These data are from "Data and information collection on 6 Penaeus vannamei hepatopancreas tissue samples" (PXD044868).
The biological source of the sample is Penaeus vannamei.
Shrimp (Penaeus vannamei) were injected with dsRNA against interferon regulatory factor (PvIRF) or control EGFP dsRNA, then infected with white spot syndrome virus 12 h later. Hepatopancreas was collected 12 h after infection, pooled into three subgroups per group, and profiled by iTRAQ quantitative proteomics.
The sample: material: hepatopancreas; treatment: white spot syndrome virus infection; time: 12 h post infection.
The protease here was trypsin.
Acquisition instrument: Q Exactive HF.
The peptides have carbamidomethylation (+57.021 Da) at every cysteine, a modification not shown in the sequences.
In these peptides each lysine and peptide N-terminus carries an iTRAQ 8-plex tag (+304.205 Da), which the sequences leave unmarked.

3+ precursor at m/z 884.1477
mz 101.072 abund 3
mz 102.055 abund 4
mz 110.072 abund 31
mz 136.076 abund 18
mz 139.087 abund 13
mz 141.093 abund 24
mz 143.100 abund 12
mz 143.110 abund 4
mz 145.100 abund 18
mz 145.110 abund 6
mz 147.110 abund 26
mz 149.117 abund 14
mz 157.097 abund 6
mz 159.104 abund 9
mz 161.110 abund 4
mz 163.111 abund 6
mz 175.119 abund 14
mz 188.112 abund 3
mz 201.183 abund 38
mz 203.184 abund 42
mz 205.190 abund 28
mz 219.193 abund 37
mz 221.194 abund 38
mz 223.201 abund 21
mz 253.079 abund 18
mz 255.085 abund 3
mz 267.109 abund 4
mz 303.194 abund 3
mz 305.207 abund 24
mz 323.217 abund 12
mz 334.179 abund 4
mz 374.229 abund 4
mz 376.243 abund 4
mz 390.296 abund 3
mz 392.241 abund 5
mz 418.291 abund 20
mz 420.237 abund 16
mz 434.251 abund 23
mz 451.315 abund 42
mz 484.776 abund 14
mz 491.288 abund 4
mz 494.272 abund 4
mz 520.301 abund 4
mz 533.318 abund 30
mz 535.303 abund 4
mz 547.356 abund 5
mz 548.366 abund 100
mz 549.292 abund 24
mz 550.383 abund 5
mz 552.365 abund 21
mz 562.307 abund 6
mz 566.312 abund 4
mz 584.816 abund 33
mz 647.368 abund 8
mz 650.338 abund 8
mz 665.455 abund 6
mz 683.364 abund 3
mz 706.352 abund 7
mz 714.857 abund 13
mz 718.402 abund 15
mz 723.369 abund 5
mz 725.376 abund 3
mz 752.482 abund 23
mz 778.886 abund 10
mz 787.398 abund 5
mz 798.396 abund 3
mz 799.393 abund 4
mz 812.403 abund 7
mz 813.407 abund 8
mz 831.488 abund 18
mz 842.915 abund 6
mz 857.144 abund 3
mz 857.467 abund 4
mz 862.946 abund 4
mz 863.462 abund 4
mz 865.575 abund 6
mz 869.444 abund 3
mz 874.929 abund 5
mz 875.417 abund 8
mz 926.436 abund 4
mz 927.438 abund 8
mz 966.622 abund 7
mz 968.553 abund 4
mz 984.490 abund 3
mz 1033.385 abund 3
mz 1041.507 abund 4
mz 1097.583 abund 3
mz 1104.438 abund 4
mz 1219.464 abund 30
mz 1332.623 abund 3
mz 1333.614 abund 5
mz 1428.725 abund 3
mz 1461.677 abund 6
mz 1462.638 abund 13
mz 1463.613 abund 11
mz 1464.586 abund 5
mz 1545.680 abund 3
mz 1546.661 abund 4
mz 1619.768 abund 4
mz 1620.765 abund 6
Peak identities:
  451.32 y1 +K
  552.37 y2 +T
  665.46 y3 +I
  752.48 y4 +S
  865.58 y5 +I
  966.62 y6 +T
  420.24 b1 +D
  647.37 b3 +QV
  718.40 b4 +A
  831.49 b5 +I
  968.55 b6 +H
  484.78 b6²⁺
  1097.58 b7 +E
  549.29 b7²⁺
  584.82 b8²⁺ +A
  650.34 b9²⁺ +M
  1428.73 b10 +E
  714.86 b10²⁺
  778.89 b11²⁺ +Q
  842.92 b12²⁺ +Q
  706.35 b10-NH3²⁺
  984.49 b15-H2O²⁺
  1041.51 b16-NH3²⁺
  392.24 a1
  520.30 a2
  101.07 Imm-Q
  102.06 Imm-E
  110.07 Imm-H
Candidates, best first:
  DQVAIHEAMEQQTISITK - 0.99
Modified residues: only the fixed ones
Error: -1.7 ppm
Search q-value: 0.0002
From protein: DNA replication licensing factor MCM6 (C7M84_002576, A0A423TQL9)
Protein positions: 460-477
Protein's organism: Penaeus vannamei
Neutral mass: 2649.421 Da
Order not shown by the fragments: Q2-V3